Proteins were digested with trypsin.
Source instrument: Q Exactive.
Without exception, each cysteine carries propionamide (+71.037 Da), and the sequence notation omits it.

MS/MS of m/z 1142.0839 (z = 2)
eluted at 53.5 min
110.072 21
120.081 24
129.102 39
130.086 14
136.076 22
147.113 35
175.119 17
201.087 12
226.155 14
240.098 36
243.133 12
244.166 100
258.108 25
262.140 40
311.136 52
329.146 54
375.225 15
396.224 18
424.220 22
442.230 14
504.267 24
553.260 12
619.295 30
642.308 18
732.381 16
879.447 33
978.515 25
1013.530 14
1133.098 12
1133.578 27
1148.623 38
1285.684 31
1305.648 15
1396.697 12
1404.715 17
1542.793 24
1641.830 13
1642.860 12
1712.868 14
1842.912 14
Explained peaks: 110.07 is H immonium, 120.08 is F immonium, 129.10 is y1-18, 130.09 is y1-17, 147.11 is y1, 201.09 is internal-EA, 240.10 is b2-18, 243.13 is internal-IE, 258.11 is b2, 262.14 is y2, 311.14 is b3-18, 329.15 is b3, 375.23 is y3, 424.22 is b4-18, 442.23 is b4, 504.27 is y4, 553.26 is b5-18, 619.30 is y5, 642.31 is b6, 732.38 is y6, 879.45 is y7, 978.52 is y8, 1013.53 is y18^2, 1133.58 is p-17^2, 1148.62 is y10, 1285.68 is y11, 1305.65 is b12, 1404.72 is b13, 1542.79 is y13
Peptide: EQAIEAVEQHGIVFIDEIDK (0.99)
Mods: none; Elemental formula: C101H159N25O35; Monoisotopic mass: 2282.1430 Da; Precursor mass error: +4.5 ppm; Explained intensity: 75%; Bond coverage: 15 of 19; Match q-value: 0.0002; Observed mass: 2282.153 Da